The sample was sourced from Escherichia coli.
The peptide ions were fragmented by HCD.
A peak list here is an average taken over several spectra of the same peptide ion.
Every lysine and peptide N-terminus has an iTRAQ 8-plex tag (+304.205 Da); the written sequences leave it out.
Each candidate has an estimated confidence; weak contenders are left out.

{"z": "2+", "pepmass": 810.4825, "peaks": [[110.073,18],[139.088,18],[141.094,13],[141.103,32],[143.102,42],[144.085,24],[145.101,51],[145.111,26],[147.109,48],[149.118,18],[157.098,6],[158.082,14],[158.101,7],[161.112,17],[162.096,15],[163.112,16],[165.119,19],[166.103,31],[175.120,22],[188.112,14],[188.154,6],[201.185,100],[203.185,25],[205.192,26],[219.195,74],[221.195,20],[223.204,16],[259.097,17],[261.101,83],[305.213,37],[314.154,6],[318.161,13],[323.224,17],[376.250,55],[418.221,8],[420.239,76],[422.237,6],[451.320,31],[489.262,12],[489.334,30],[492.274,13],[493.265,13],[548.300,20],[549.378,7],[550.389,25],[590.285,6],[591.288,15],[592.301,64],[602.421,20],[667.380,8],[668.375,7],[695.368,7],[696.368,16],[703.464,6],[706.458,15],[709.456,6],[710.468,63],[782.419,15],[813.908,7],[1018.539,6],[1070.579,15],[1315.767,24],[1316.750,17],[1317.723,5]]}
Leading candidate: ALLTHDDVK
Match confidence: 90%
Calculated mass: 1618.9504 Da
Explained intensity: 16%
Backbone bonds with an ion: 6 of 8
From protein: Cytosine deaminase (codA, P25524)
Residues: 94-102
Order not shown by the fragments: H5-D7
Peak identities: 376.250 (b1); 305.213 (cleaved tag); 451.320 (y1); 489.334 (b2); 550.389 (y2); 602.421 (b3); 110.073 (immonium H); 1070.579 (b7); 1018.539 (y6); 703.464 (b4)